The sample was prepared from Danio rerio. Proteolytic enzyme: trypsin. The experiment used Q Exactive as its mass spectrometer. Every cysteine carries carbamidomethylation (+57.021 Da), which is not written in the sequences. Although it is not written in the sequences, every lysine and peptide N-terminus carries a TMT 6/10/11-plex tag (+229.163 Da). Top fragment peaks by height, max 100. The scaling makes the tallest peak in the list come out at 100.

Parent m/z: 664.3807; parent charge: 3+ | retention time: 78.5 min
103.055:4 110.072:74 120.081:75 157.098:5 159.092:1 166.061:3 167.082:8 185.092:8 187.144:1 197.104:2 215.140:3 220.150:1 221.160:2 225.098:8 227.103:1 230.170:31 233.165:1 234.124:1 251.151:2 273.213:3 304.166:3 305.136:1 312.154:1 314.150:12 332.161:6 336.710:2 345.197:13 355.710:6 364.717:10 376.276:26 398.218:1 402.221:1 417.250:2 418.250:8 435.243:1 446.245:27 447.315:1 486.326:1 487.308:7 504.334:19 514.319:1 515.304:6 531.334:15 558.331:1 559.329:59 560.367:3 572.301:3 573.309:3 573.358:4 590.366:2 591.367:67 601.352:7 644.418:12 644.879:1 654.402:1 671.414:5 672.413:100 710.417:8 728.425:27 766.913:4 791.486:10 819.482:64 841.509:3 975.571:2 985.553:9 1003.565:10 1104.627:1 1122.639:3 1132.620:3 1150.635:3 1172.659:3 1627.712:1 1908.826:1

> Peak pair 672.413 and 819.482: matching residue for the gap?
The spacing of 147.069 matches phenylalanine (F), whose residue mass is 147.068.

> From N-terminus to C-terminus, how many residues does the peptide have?
13 residues in total.

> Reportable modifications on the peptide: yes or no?
No reportable modification.

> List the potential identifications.
- DTLLFPSFIHSQK 0.99

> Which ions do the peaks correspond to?
376.276 (y1), 504.334 (y2), 591.367 (y3), 728.425 (y4), 364.717 (y4²⁺), 841.509 (y5), 1172.659 (y8), 345.197 (b1), 446.245 (b2), 559.329 (b3), 672.413 (b4), 819.482 (b5), 1003.565 (b7), 1150.635 (b8), 486.326 (y2-H2O), 487.308 (y2-NH3), 573.358 (y3-H2O), 710.417 (y4-H2O), 355.710 (y4-H2O²⁺), 654.402 (b4-H2O), 985.553 (b7-H2O), 1132.620 (b8-H2O), 418.250 (a2), 531.334 (a3), 644.418 (a4), 791.486 (a5), 975.571 (a7), 1122.639 (a8), 157.098 (internal-PS-CO), 167.082 (internal-PS-H2O), 185.092 (internal-PS), 187.144 (internal-TL-CO), 197.104 (internal-HS-CO), 215.140 (internal-TL), 225.098 (internal-HS), 251.151 (internal-IH), 314.150 (internal-FPS-H2O), 332.161 (internal-FPS), 398.218 (internal-FIH), 110.072 (immonium H), 120.081 (immonium F), 230.170 (cleaved tag)